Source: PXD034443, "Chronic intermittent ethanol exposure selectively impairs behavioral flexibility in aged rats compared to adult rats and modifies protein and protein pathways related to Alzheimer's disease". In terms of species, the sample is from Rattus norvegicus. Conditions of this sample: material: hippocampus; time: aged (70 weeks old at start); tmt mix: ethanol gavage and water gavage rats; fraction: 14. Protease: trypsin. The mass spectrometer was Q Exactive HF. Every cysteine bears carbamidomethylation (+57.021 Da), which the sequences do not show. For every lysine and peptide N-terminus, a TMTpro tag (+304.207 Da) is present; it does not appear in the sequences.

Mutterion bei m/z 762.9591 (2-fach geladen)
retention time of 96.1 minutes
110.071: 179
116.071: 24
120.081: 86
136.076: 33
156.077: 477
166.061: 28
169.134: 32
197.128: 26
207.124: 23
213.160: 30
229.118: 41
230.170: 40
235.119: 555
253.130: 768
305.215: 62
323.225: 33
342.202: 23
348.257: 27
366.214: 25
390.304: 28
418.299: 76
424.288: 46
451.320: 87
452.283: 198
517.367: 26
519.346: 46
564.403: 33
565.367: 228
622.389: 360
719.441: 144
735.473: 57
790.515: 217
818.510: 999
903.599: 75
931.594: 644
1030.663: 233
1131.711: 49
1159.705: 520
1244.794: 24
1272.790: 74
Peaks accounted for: 156.077: y1, 253.130: y2, 366.214: y3, 452.283: b1, 565.367: b2, 622.389: b3, 719.441: b4, 818.510: b5, 931.594: b6, 1030.663: b7, 1159.705: b8, 1272.790: b9, 235.119: y2-H2O, 424.288: a1, 790.515: a5, 903.599: a6, 1131.711: a8, 1244.794: a9, 169.134: int. PV-CO, 197.128: int. PV, 213.160: int. VI, 229.118: int. VE, 342.202: int. IVE, 110.071: Imm-H, 120.081: Imm-F, 305.215: tag ion
Interpretation: FLGPVIVEIPH 0.99
Chemical formula: C68[13C]7H118N14[15N]2O17; Monoisotopic mass: 1523.9036 Da; Mass error: +0.0 ppm; Matched intensity: 92%; Cleavages seen: 10 of 10; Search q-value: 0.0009